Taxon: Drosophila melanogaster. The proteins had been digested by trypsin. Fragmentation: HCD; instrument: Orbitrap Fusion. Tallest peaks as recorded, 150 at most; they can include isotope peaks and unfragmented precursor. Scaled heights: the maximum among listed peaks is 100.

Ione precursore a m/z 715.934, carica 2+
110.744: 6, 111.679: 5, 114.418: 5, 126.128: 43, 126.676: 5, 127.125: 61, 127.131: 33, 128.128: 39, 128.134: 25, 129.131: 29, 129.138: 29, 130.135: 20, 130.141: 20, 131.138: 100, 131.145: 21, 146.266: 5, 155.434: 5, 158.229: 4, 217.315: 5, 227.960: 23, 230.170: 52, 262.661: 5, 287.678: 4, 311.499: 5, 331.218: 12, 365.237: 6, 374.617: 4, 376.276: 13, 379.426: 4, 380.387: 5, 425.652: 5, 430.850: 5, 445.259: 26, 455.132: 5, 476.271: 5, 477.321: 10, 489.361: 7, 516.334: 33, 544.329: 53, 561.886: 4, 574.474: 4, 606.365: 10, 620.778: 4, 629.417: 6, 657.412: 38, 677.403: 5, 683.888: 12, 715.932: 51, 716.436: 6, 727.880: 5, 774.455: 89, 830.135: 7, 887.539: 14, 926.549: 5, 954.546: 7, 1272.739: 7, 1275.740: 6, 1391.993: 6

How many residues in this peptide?
9 residues long.

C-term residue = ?
Lysine, written K.

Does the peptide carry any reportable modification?
Yes. To be listed: a TMT 6/10/11-plex tag on the N-terminus and a TMT 6/10/11-plex tag on K9.

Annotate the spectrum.
y1 +K(tmt) 376.276, y2 +T 477.321, y3 +E 606.365, y4 +A 677.403, y5 +P 774.455, y6 +I 887.539, b1 +(tmt)-T 331.218, b2 +N 445.259, b3 +V 544.329, b4 +I 657.412, b7 +PAE 954.546, a3 516.334, a4 629.417, a7 926.549, precursor^2+ 715.932, intact tag 230.170, tag reporter 126.128, tag reporter 127.125, tag reporter 127.131, tag reporter 128.128, tag reporter 128.134, tag reporter 129.131, tag reporter 129.138, tag reporter 130.135, tag reporter 130.141, tag reporter 131.138, tag reporter 131.145, precursor^2+ isotope 716.436

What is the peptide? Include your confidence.
(tmt)-TNVIPAETK(tmt)
Assignment confidence: secure
Alternative assignments: n/a

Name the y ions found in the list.
y1, y2, y3, y4, y5 and y6.

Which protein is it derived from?
MAP/microtubule affinity-regulating kinase 3 (par-1, E1JGN0), residues 987 to 995.